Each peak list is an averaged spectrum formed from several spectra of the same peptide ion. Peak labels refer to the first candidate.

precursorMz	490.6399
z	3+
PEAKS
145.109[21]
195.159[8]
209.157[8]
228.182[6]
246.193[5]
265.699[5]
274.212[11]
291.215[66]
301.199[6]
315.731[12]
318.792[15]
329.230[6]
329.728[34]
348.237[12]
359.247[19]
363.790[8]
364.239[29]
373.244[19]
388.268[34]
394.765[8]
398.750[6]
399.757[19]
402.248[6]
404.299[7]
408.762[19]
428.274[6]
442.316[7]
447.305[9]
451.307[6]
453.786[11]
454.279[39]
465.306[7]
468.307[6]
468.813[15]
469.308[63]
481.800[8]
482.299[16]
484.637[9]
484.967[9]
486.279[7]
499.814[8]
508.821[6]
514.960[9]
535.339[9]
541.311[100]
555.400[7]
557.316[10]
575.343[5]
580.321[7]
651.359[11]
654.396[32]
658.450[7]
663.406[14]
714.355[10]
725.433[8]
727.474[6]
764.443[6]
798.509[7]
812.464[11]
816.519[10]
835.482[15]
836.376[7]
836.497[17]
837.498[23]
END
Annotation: intact tag (145.109), b1²⁺ (209.157), b2²⁺ (265.699), y1 (291.215), b3²⁺ (329.728), b4-H2O²⁺ (364.239), b4²⁺ (373.244), b5-H2O²⁺ (399.757), b5²⁺ (408.762), y2 (454.279), b6²⁺ (465.306), parent-H2O³⁺ (484.637), parent-NH3³⁺ (484.967), b7-H2O²⁺ (499.814), b7²⁺ (508.821), y3 (541.311), y4 (654.396), b3 (658.450), y5 (725.433), b4-H2O (727.474), b5-H2O (798.509), y6 (812.464), b5 (816.519)
Possible sequences:
- (itraq4)-K(itraq4)LQSAISYK(itraq4) (99%)
Monoisotopic mass: 1468.8979 Da; Matched intensity: 50%; Bonds covered: 8 of 8; Order taken from the database: none

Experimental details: Species of origin: Plasmodium falciparum. Fragmentation by HCD.